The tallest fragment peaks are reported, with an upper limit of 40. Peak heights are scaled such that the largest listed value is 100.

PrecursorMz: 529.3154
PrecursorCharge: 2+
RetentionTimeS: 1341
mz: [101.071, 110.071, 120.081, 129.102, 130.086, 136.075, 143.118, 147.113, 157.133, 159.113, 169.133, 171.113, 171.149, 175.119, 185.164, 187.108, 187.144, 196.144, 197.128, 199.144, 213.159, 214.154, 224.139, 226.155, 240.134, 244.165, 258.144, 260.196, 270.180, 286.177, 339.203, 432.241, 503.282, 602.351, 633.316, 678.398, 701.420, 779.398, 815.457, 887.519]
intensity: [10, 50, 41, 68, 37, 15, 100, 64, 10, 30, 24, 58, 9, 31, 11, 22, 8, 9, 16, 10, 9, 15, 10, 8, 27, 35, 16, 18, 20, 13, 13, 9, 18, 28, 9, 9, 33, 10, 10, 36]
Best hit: AVSVVVASTPK (99%)
Molecular formula: C47H84N12O15
Error: -1.6 ppm
Matched intensity: 67%
Order not fixed by the main ion series: A1-V2, S8-T9
Matched peaks:
| m/z | ion |
|---|---|
| 147.113 | y1 |
| 244.165 | y2 |
| 432.241 | y4 |
| 503.282 | y5 |
| 602.351 | y6 |
| 701.420 | y7 |
| 887.519 | y9 |
| 171.113 | b2 |
| 258.144 | b3 |
| 129.102 | y1-H2O |
| 130.086 | y1-NH3 |
| 226.155 | y2-H2O |
| 240.134 | b3-H2O |
| 339.203 | b4-H2O |
| 143.118 | a2 |
| 159.113 | int VS-CO |
| 171.149 | int VV-CO |
| 187.108 | int VS |
| 199.144 | int VV |
| 270.180 | int VVA |
| 286.177 | int VSV |

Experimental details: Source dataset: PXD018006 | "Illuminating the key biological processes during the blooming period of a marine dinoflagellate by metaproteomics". The origin of the sample is Prorocentrum donghaiense. The sample: material: cells (field phytoplankton); setting: coastal sea, dinoflagellate bloom area; extract: tryptic peptides, high-pH reversed-phase fraction. Peptides were generated by digestion with trypsin. Peptides were fragmented with HCD and the spectra were recorded on Q Exactive HF.